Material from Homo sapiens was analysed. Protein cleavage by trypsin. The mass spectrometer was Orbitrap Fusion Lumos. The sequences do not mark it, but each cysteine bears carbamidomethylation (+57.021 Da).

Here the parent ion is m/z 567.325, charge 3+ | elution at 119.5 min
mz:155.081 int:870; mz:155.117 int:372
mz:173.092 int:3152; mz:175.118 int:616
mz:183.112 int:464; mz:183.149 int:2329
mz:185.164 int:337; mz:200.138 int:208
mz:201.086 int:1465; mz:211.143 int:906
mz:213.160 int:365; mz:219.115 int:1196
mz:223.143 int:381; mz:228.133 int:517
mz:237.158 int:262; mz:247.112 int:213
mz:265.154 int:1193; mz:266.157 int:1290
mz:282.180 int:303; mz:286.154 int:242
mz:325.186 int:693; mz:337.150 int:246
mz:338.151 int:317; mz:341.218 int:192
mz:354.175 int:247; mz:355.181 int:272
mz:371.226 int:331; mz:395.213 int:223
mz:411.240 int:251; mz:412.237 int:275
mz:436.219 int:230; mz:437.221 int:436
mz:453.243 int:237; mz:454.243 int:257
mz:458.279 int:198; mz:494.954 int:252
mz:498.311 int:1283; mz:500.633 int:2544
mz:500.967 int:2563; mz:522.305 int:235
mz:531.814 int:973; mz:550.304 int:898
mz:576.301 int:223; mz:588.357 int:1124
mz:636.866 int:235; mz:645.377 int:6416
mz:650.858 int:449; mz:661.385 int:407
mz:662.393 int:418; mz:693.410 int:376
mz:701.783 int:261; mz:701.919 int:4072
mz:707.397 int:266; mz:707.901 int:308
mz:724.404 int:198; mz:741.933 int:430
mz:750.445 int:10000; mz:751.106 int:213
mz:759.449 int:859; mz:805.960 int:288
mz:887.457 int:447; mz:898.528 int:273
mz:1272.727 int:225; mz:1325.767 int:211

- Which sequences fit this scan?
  {"AEPLNLFRPFVLQR": 0.99}

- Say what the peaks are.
  - 173.09: a2+
- 175.12: y1+
- 183.15: int. PL-CO
- 185.16: int. VL-CO
- 200.14: int. LN-CO
- 201.09: b2+
- 211.14: int. PL
- 213.16: int. VL
- 228.13: int. LN
- 325.19: int. PLN
- 341.22: int. LNL
- 458.28: y7++
- 500.63: y12+++
- 500.97: y12+++ iso1
- 531.81: y8++
- 588.36: y9++
- 636.87: y10-NH3++
- 645.38: y10++
- 662.39: y5+
- 693.41: y11-NH3++
- 701.92: y11++
- 741.93: y12-NH3++
- 750.45: y12++
- 759.45: y6+
- 805.96: y13-H2O++
- 898.53: y7-NH3+
- 1272.73: y10-NH3+